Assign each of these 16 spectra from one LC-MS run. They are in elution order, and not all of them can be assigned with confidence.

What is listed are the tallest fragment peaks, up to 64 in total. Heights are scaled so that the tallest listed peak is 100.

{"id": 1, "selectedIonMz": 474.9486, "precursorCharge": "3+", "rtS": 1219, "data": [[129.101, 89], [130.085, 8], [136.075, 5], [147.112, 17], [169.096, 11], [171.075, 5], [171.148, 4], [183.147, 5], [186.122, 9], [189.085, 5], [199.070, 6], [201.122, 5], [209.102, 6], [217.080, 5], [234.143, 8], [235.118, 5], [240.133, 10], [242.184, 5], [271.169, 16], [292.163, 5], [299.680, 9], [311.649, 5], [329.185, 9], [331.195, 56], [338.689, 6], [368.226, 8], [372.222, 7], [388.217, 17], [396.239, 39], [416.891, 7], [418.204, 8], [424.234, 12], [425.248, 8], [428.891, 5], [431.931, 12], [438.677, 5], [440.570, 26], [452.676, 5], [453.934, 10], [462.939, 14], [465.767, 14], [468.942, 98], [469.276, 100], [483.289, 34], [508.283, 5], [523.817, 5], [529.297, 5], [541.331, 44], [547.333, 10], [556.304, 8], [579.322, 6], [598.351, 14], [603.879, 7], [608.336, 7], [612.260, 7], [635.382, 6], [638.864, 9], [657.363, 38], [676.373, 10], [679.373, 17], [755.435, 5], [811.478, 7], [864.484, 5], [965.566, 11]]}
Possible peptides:
- ESLKPAAK[+57.0215]PLPSK (75%)
- other (25%)
Fragment ions: 147.112 = y1, 234.143 = y2, 331.195 = y3, 541.331 = y5, 271.169 = y5^2+, 965.566 = y9, 483.289 = y9^2+, 547.333 = y10^2+, 603.879 = y11^2+, 431.931 = y12^3+, 217.080 = b2, 638.864 = b12^2+, 129.101 = y1-H2O, 130.085 = y1-NH3, 199.070 = b2-H2O, 608.336 = b6-H2O, 679.373 = b7-H2O, 864.484 = b8-H2O, 189.085 = a2, 468.942 = p-H2O^3+, 169.096 = int(PA), 201.122 = int(SL), 240.133 = int(PAA), 242.184 = int(LK), 368.226 = int(KPAA), 425.248 = int(PAAK[+57.0215]), 635.382 = int(PAAK[+57.0215]PL), 469.276 = p-H2O^3+ isotope

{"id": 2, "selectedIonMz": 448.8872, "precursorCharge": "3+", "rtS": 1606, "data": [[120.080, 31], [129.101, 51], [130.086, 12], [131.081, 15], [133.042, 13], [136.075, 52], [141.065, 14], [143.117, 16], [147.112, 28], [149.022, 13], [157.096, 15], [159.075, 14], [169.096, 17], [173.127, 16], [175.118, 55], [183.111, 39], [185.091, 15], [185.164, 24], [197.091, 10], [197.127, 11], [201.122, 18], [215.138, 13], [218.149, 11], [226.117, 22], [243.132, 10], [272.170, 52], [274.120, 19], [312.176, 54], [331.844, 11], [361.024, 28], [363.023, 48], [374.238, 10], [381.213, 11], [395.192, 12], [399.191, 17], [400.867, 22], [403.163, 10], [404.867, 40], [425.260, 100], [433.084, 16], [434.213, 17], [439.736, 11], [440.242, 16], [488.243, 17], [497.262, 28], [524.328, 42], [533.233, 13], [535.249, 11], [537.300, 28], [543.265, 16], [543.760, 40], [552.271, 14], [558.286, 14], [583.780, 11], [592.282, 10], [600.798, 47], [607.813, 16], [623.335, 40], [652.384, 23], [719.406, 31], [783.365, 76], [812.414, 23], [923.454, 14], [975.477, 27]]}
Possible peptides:
- [+57.0215]-SPQYC[+57.0215]QVIHR (90%)
PTMs: carbamidomethylation on the N-terminus and carbamidomethylation on C5; Species: Homo sapiens; Stretches of unproven order: none
Fragment ions: 175.118 = y1, 312.176 = y2, 425.260 = y3, 524.328 = y4, 652.384 = y5, 812.414 = y6, 975.477 = y7, 488.243 = y7^2+, 552.271 = y8^2+, 600.798 = y9^2+, 400.867 = y9^3+, 533.233 = b4, 543.760 = y8-NH3^2+, 592.282 = y9-NH3^2+, 133.042 = Imm-C(cam), 136.075 = Imm-Y

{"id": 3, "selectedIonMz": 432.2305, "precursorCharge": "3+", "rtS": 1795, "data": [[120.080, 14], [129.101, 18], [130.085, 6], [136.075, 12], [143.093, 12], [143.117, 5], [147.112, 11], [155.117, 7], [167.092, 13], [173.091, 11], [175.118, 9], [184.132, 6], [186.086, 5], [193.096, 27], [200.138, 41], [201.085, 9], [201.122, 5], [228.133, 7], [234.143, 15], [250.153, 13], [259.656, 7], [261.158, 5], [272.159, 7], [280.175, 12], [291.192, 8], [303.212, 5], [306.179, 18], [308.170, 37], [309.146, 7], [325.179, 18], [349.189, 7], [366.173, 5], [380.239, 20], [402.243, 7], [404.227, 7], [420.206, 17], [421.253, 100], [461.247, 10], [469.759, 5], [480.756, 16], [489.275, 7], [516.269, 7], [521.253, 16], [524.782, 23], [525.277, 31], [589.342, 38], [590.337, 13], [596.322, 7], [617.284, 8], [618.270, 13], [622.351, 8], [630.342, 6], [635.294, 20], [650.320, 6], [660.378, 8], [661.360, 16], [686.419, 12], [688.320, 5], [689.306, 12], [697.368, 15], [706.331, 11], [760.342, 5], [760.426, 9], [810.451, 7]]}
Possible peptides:
- [+57.0215]-HLIPAANTGESK (60%)
- H[+57.0215]LIPAANTGESK (10%)
- other (30%)
The peaks do not settle the modification site.
Fragment ions under the best match: 147.112 = y1, 234.143 = y2, 420.206 = y4, 521.253 = y5, 635.294 = y6, 706.331 = y7, 308.170 = b2, 421.253 = b3, 259.656 = b4^2+, 589.342 = b5, 660.378 = b6, 129.101 = y1-H2O, 130.085 = y1-NH3, 173.091 = y3-H2O^2+, 617.284 = y6-H2O, 618.270 = y6-NH3, 309.146 = y6-H2O^2+, 688.320 = y7-H2O, 689.306 = y7-NH3, 760.342 = y8-NH3, 167.092 = a1, 280.175 = a2, 186.086 = int(AN)

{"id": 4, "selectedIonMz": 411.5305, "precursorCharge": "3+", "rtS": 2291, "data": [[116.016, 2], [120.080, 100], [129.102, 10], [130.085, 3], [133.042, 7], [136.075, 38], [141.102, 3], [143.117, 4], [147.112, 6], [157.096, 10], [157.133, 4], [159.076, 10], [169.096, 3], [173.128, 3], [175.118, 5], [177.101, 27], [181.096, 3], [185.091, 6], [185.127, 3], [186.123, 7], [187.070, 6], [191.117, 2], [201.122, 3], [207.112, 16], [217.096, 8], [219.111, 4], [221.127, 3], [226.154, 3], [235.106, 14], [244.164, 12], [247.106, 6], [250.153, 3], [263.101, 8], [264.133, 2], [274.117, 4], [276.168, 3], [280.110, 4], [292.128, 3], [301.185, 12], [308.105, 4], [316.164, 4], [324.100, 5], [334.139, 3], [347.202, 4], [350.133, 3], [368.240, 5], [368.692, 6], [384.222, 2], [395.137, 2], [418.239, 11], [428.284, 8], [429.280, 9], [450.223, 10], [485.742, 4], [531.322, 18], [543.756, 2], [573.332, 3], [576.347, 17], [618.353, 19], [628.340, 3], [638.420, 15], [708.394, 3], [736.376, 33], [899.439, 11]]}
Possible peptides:
- FDAYC[+57.0215]FK[+57.0215]PK (75%)
- other (25%)
Fragment ions: 147.112 = y1, 244.164 = y2, 429.280 = y3, 576.347 = y4, 736.376 = y5, 368.692 = y5^2+, 899.439 = y6, 450.223 = y6^2+, 485.742 = y7^2+, 263.101 = b2, 334.139 = b3, 129.102 = y1-H2O, 130.085 = y1-NH3, 226.154 = y2-H2O, 235.106 = a2, 159.076 = int(DA-CO), 187.070 = int(DA), 280.110 = int(C[+57.0215]F-CO), 308.105 = int(C[+57.0215]F), 324.100 = int(YC[+57.0215]), 350.133 = int(DAY), 395.137 = int(AYC[+57.0215]), 120.080 = Imm-F, 133.042 = Imm-C(cam), 136.075 = Imm-Y

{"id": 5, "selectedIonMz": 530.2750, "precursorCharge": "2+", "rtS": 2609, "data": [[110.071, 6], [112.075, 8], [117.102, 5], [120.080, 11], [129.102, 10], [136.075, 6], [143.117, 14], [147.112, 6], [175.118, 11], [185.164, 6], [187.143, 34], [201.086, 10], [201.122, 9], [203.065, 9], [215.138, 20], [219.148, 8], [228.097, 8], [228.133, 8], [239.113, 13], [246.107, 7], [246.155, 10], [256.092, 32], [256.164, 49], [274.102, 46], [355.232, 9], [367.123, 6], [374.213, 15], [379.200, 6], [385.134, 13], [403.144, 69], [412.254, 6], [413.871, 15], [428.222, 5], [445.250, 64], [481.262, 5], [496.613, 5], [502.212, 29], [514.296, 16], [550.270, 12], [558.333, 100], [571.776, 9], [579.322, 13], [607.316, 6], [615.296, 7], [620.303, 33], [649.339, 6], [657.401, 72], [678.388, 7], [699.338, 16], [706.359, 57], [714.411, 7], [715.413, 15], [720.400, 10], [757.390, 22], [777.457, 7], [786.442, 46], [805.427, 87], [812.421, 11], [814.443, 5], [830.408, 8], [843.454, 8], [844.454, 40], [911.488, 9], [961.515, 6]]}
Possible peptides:
- [+27.9949]-SSAEVIAQAR (80%)
- other (20%)
Fragment ions: 175.118 = y1, 246.155 = y2, 374.213 = y3, 445.250 = y4, 558.333 = y5, 657.401 = y6, 786.442 = y7, 203.065 = b2, 274.102 = b3, 403.144 = b4, 502.212 = b5, 615.296 = b6, 428.222 = y4-NH3, 256.092 = b3-H2O, 385.134 = b4-H2O, 246.107 = a3, 201.086 = int(AE), 412.254 = int(VIAQ)

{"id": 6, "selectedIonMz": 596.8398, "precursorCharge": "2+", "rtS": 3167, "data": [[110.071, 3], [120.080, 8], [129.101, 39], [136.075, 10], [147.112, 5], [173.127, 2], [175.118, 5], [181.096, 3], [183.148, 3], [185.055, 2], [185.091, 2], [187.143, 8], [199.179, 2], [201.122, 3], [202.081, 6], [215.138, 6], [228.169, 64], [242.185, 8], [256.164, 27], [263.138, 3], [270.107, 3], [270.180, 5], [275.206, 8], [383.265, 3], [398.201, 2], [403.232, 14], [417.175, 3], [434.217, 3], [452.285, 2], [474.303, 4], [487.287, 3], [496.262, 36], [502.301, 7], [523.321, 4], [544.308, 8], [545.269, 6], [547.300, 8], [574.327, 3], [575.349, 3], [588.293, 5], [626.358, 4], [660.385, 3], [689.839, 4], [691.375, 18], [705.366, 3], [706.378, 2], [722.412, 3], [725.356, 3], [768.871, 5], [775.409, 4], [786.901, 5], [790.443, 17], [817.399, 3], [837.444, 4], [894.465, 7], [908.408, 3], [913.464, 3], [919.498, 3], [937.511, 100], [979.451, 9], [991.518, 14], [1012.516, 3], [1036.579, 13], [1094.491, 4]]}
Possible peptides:
- [+57.0215]-VVFVFGPDKK (70%)
- other (30%)
Fragment ions: 147.112 = y1, 275.206 = y2, 487.287 = y4, 544.308 = y5, 691.375 = y6, 790.443 = y7, 937.511 = y8, 1036.579 = y9, 256.164 = b2, 403.232 = b3, 502.301 = b4, 919.498 = y8-H2O, 129.101 = a1, 228.169 = a2, 474.303 = a4, 270.107 = int(GPD), 398.201 = int(GPDK), 417.175 = int(FGPD), 120.080 = Imm-F

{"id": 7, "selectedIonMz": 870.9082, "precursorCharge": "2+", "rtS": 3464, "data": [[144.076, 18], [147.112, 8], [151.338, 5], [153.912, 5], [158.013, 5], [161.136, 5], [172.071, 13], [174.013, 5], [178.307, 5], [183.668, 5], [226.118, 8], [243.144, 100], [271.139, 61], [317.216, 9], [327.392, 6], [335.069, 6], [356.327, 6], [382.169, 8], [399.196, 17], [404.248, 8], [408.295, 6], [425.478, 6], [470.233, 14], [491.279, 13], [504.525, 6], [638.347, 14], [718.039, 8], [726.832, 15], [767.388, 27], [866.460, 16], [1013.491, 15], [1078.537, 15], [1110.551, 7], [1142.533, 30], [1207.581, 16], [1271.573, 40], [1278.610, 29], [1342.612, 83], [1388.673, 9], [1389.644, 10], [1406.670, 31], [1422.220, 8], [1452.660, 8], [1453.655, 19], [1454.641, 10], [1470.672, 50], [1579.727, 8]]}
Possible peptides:
- [+57.0215]-NVQAEEM[+15.9949]VEFSSGLK (85%)
- other (15%)
PTMs: carbamidomethylation on the N-terminus and oxidation on M7; Species: Homo sapiens; Stretches of unproven order: G13-L14
Fragment ions: 147.112 = y1, 317.216 = y3, 404.248 = y4, 491.279 = y5, 638.347 = y6, 767.388 = y7, 866.460 = y8, 1013.491 = y9, 1142.533 = y10, 1271.573 = y11, 1342.612 = y12, 1470.672 = y13, 172.071 = b1, 271.139 = b2, 399.196 = b3, 470.233 = b4, 1078.537 = y10-CH4SO, 1207.581 = y11-CH4SO, 1278.610 = y12-CH4SO, 1406.670 = y13-CH4SO, 1452.660 = y13-H2O, 1453.655 = y13-NH3, 726.832 = y13-H2O^2+, 382.169 = b3-NH3, 144.076 = a1, 243.144 = a2

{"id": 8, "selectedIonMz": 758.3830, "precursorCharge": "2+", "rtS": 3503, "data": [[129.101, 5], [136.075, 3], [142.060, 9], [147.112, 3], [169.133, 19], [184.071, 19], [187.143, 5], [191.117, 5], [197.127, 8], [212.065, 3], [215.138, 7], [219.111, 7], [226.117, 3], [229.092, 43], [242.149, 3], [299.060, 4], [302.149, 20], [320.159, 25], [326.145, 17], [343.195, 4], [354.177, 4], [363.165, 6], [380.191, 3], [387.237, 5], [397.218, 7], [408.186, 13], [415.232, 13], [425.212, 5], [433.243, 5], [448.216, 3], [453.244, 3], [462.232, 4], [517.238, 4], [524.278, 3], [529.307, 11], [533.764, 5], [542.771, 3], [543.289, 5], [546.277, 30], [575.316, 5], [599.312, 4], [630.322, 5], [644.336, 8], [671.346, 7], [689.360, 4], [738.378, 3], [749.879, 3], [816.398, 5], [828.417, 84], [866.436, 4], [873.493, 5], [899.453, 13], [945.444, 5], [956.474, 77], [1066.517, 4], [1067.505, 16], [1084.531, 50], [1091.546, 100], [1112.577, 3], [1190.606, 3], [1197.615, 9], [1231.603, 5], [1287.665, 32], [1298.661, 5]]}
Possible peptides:
- [+57.0215]-GNPVPQQYLWEK (65%)
- other (35%)
Fragment ions: 147.112 = y1, 462.232 = y3, 575.316 = y4, 738.378 = y5, 866.436 = y6, 1091.546 = y8, 546.277 = y8^2+, 1190.606 = y9, 1287.665 = y10, 644.336 = y10^2+, 229.092 = b2, 326.145 = b3, 425.212 = b4, 129.101 = y1-H2O, 212.065 = b2-NH3, 408.186 = b4-NH3, 397.218 = a4, 354.177 = int(PQQ), 453.244 = int(VPQQ), 517.238 = int(PQQY), 630.322 = int(PQQYL), 816.398 = int(PQQYLW), 136.075 = Imm-Y

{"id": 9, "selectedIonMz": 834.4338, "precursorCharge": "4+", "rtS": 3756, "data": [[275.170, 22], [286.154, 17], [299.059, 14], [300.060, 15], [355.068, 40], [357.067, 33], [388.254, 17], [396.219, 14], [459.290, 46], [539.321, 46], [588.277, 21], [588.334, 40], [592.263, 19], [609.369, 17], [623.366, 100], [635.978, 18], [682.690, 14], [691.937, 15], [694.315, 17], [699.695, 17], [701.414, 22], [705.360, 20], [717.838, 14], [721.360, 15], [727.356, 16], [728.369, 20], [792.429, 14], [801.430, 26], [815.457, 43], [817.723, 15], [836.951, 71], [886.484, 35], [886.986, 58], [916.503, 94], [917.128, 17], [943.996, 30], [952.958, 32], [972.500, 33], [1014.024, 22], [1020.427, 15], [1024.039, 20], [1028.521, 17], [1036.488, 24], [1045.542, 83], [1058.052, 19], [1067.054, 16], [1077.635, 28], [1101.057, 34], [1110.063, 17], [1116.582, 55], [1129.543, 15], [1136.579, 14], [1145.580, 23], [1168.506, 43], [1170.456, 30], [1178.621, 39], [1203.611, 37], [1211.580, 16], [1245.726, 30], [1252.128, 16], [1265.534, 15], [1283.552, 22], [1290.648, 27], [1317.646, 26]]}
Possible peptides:
- KK[+58.0055]PTPIQLNPAPDGSAVNGTSSAETNLEALQK (20%)
- K[+58.0055]KPTPIQLNPAPDGSAVNGTSSAETNLEALQK (15%)
- other (65%)
The peaks do not settle the modification site.
Fragment ions under the best match: 275.170 = y2, 388.254 = y3, 459.290 = y4, 588.334 = y5, 701.414 = y6, 815.457 = y7, 916.503 = y8, 1045.542 = y9, 1116.582 = y10, 1203.611 = y11, 1290.648 = y12, 943.996 = b18^2+, 972.500 = b19^2+, 1110.063 = b22^2+, 1145.580 = b23^2+, 1317.646 = b26^2+, 286.154 = y5-NH3^2+, 1028.521 = y9-NH3, 1036.488 = y21-NH3^2+, 1014.024 = b20-H2O^2+, 1101.057 = b22-H2O^2+, 1136.579 = b23-H2O^2+, 396.219 = int(LNPA)

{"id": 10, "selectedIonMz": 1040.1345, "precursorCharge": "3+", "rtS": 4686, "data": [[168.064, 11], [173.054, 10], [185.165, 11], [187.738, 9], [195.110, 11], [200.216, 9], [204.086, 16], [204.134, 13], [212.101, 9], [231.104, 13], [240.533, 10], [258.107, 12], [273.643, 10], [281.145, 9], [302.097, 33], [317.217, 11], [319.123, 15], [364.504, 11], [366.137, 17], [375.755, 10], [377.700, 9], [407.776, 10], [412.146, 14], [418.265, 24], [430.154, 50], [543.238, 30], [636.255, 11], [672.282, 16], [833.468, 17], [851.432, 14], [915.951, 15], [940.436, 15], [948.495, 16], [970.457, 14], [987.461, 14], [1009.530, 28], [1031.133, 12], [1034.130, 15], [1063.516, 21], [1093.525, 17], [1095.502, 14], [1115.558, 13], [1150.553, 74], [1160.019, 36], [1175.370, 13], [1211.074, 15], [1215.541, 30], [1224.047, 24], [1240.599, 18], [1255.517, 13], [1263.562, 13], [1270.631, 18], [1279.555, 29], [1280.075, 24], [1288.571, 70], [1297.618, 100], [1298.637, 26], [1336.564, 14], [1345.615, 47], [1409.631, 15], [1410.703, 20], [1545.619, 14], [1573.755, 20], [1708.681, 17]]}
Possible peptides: unassigned

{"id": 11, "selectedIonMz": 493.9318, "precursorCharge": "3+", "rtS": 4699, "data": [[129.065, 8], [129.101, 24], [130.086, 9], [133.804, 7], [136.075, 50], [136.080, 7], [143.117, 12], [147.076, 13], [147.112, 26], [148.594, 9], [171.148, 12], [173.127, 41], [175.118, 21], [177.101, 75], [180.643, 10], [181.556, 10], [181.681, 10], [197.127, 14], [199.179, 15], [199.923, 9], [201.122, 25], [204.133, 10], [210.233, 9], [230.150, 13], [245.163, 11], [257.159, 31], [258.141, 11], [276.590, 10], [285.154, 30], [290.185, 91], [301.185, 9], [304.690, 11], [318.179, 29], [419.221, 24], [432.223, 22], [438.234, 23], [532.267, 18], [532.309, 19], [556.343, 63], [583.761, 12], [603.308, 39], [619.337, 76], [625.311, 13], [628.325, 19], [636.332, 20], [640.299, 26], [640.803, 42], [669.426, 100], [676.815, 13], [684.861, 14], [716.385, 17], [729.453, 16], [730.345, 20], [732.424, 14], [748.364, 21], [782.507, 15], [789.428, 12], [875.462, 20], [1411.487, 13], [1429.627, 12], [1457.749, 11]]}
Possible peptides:
- [+57.0215]-NLFSQTLSLGSQK (70%)
- other (30%)
Fragment ions: 147.112 = y1, 419.221 = y4, 532.309 = y5, 619.337 = y6, 732.424 = y7, 285.154 = b2, 432.223 = b3, 748.364 = b6, 129.101 = y1-H2O, 130.086 = y1-NH3, 258.141 = y2-NH3, 730.345 = b6-H2O, 257.159 = a2

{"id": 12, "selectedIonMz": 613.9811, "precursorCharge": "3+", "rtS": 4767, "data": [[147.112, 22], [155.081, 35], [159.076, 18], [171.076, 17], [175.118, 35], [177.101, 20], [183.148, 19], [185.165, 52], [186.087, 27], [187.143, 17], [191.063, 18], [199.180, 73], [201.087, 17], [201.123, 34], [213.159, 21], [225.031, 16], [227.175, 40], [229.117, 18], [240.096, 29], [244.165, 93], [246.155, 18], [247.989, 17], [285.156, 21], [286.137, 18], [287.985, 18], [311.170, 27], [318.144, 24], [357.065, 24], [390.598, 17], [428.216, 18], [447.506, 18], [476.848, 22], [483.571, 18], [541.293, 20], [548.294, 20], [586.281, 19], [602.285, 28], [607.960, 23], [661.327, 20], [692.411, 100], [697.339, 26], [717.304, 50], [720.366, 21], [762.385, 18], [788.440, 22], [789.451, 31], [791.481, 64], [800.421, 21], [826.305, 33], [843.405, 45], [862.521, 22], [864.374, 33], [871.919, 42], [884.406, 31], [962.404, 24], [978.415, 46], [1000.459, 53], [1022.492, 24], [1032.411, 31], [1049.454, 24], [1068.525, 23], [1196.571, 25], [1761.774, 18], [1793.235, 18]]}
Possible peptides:
- [+57.0215]-KFLVFVANFDENDPK (40%)
- K[+57.0215]FLVFVANFDENDPK (20%)
- other (40%)
The peaks do not settle the modification site.
Fragment ions under the best match: 147.112 = y1, 244.165 = y2, 717.304 = y6, 864.374 = y7, 978.415 = y8, 1049.454 = y9, 692.411 = b5, 791.481 = b6, 862.521 = b7, 285.156 = int(VAN)

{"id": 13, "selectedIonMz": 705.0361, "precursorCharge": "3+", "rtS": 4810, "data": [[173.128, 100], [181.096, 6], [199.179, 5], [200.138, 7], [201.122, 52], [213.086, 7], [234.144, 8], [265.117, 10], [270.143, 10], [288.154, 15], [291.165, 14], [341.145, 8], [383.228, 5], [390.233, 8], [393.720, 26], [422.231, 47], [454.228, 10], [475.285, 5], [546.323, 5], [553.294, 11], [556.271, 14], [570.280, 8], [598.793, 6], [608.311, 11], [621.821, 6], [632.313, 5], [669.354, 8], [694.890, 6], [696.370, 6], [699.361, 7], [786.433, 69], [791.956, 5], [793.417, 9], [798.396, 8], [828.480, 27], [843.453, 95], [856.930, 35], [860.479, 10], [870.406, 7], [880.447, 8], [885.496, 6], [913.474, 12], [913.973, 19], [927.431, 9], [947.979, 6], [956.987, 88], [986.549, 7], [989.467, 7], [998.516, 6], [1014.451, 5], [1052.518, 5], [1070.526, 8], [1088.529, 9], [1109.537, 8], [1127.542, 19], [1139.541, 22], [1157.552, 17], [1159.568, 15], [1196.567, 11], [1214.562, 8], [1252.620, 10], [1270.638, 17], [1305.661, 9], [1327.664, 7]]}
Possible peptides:
- SLSLGGHVGFDSLPDQLVSK[+57.0215] (25%)
- SLSLGGH[+57.0215]VGFDSLPDQLVSK (5%)
- other (70%)
The peaks do not settle the modification site.
Fragment ions under the best match: 291.165 = y2, 390.233 = y3, 843.453 = y7, 422.231 = y7^2+, 1305.661 = y11, 856.930 = y16^2+, 913.474 = y17^2+, 956.987 = y18^2+, 201.122 = b2, 288.154 = b3, 1070.526 = b11, 1157.552 = b12, 1270.638 = b13, 947.979 = y18-H2O^2+, 270.143 = b3-H2O, 383.228 = b4-H2O, 1052.518 = b11-H2O, 1139.541 = b12-H2O, 570.280 = b12-H2O^2+, 1252.620 = b13-H2O, 173.128 = a2, 699.361 = p-NH3^3+, 213.086 = int(PD), 341.145 = int(PDQ), 454.228 = int(LPDQ), 553.294 = int(PDQLV), 913.973 = y17^2+ isotope

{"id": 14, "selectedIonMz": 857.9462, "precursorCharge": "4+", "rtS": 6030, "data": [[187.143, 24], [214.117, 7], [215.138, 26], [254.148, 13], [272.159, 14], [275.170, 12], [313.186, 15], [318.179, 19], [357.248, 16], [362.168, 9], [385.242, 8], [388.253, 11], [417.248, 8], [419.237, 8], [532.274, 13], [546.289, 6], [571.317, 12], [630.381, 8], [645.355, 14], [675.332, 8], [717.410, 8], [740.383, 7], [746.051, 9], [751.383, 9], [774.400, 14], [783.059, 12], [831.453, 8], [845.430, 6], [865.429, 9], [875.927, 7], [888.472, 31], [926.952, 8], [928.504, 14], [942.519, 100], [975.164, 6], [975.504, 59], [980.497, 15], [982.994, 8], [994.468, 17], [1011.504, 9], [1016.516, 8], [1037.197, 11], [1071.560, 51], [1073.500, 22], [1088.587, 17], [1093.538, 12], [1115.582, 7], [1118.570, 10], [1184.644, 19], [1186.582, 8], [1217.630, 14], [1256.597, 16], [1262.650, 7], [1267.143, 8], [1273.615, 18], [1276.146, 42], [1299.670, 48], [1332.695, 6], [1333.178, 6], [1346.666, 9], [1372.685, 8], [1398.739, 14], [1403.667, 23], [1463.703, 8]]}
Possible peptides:
- LTGLTSSIPEMILGH[+57.0215]LFSQEELSGNSELIQK (30%)
- other (70%)
Fragment ions: 275.170 = y2, 388.253 = y3, 630.381 = y5, 717.410 = y6, 831.453 = y7, 888.472 = y8, 975.504 = y9, 1088.587 = y10, 1217.630 = y11, 1346.666 = y12, 215.138 = b2, 272.159 = b3, 385.242 = b4, 1071.560 = y10-NH3, 254.148 = b3-H2O, 187.143 = a2, 357.248 = a4

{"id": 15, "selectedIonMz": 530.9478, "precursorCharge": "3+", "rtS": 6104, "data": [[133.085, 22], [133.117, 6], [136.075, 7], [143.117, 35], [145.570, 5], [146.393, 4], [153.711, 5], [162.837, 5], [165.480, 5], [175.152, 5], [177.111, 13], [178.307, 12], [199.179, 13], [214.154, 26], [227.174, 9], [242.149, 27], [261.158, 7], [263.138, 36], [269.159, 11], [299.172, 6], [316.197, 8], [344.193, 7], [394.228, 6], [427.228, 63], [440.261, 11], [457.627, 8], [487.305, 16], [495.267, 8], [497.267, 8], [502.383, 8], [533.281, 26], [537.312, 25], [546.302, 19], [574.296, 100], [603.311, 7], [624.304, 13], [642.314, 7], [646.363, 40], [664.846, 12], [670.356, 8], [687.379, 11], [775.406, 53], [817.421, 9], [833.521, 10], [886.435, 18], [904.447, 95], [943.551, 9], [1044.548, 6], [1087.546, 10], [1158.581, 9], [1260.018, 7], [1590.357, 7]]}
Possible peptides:
- [+57.0215]-LAGQFLEELRNPF (75%)
- other (25%)
Fragment ions: 263.138 = y2, 533.281 = y4, 646.363 = y5, 775.406 = y6, 904.447 = y7, 242.149 = b2, 299.172 = b3, 427.228 = b4, 574.296 = b5, 687.379 = b6, 664.846 = b11^2+, 886.435 = y7-H2O, 670.356 = b6-NH3, 143.117 = a1, 214.154 = a2, 546.302 = a5, 261.158 = int(FL)

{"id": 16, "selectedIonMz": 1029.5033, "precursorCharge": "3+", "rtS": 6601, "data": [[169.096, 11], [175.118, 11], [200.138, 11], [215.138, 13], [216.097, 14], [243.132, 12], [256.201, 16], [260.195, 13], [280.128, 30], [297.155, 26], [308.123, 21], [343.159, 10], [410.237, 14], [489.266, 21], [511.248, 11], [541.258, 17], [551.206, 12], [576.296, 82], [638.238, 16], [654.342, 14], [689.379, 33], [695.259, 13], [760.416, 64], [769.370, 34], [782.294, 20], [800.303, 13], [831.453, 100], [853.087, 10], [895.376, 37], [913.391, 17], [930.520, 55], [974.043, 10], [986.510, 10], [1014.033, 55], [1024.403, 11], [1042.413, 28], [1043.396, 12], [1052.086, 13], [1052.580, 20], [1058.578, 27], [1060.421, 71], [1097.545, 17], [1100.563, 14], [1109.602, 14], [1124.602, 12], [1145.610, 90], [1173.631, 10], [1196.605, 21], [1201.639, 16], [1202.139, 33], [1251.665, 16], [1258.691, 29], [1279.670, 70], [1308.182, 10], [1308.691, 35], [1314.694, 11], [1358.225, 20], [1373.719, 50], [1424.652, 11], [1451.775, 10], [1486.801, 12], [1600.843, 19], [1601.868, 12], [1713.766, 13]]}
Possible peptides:
- [+57.0215]-SYSSSSGSLM[+15.9949]PSLENLDLSQVAAISNDLK (35%)
- other (65%)
Fragment ions: 260.195 = y2, 489.266 = y4, 576.296 = y5, 689.379 = y6, 760.416 = y7, 831.453 = y8, 930.520 = y9, 1058.578 = y10, 1145.610 = y11, 1258.691 = y12, 1373.719 = y13, 1486.801 = y14, 1600.843 = y15, 1014.033 = y19^2+, 308.123 = b2, 800.303 = b8, 913.391 = b9, 1060.421 = b10, 1713.766 = b16, 551.206 = b5-H2O, 638.238 = b6-H2O, 695.259 = b7-H2O, 782.294 = b8-H2O, 895.376 = b9-H2O, 1042.413 = b10-H2O, 280.128 = a2, 215.138 = int(LE-CO), 216.097 = int(SQ), 243.132 = int(LE), 343.159 = int(NLD), 541.258 = int(PSLEN), 654.342 = int(PSLENL)

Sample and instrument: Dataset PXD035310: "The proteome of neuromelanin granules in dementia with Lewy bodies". Sample from Homo sapiens. The proteins had been digested by trypsin. Data were collected with HCD fragmentation on Orbitrap Fusion Lumos.